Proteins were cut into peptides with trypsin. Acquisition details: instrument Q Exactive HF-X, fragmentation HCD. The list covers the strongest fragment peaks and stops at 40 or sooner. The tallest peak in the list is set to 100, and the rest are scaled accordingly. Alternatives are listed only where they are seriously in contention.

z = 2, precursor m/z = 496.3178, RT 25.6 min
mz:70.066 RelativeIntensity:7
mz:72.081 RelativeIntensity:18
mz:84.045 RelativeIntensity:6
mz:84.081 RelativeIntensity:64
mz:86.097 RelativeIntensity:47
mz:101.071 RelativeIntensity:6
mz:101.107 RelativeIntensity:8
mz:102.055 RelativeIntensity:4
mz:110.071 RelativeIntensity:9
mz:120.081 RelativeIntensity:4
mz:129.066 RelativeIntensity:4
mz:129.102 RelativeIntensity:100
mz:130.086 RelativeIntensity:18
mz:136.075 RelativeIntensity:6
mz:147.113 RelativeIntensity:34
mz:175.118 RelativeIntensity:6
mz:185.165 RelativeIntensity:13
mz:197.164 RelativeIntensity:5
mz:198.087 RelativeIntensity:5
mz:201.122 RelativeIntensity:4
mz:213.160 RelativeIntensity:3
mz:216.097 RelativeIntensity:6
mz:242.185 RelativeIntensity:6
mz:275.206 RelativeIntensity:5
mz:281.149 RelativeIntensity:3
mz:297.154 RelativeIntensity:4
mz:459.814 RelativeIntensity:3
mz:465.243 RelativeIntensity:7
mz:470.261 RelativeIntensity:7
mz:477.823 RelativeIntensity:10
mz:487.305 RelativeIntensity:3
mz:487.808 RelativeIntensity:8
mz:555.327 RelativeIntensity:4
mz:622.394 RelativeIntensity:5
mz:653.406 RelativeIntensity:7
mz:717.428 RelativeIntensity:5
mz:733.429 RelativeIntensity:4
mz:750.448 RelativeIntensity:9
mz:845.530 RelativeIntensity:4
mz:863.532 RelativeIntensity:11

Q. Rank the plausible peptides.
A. {"KLQFSLKK": "near certain, 99%"}

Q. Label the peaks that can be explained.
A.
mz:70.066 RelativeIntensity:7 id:?
mz:72.081 RelativeIntensity:18 id:?
mz:84.045 RelativeIntensity:6 id:imm(Q-NH3)
mz:84.081 RelativeIntensity:64 id:imm(K-NH3)
mz:86.097 RelativeIntensity:47 id:imm(L/I)
mz:101.071 RelativeIntensity:6 id:imm(Q)
mz:101.107 RelativeIntensity:8 id:a(1)
mz:102.055 RelativeIntensity:4 id:?
mz:110.071 RelativeIntensity:9 id:?
mz:120.081 RelativeIntensity:4 id:imm(F)
mz:129.066 RelativeIntensity:4 id:?
mz:129.102 RelativeIntensity:100 id:y(1)-H2O
mz:130.086 RelativeIntensity:18 id:y(1)-NH3
mz:136.075 RelativeIntensity:6 id:?
mz:147.113 RelativeIntensity:34 id:y(1)
mz:175.118 RelativeIntensity:6 id:?
mz:185.165 RelativeIntensity:13 id:?
mz:197.164 RelativeIntensity:5 id:?
mz:198.087 RelativeIntensity:5 id:?
mz:201.122 RelativeIntensity:4 id:?
mz:213.160 RelativeIntensity:3 id:?
mz:216.097 RelativeIntensity:6 id:?
mz:242.185 RelativeIntensity:6 id:b(2)
mz:275.206 RelativeIntensity:5 id:y(2)
mz:281.149 RelativeIntensity:3 id:?
mz:297.154 RelativeIntensity:4 id:?
mz:459.814 RelativeIntensity:3 id:?
mz:465.243 RelativeIntensity:7 id:?
mz:470.261 RelativeIntensity:7 id:?
mz:477.823 RelativeIntensity:10 id:?
mz:487.305 RelativeIntensity:3 id:?
mz:487.808 RelativeIntensity:8 id:prec-NH3²⁺
mz:555.327 RelativeIntensity:4 id:?
mz:622.394 RelativeIntensity:5 id:y(5)
mz:653.406 RelativeIntensity:7 id:?
mz:717.428 RelativeIntensity:5 id:b(6)
mz:733.429 RelativeIntensity:4 id:y(6)-NH3
mz:750.448 RelativeIntensity:9 id:y(6)
mz:845.530 RelativeIntensity:4 id:b(7)
mz:863.532 RelativeIntensity:11 id:y(7)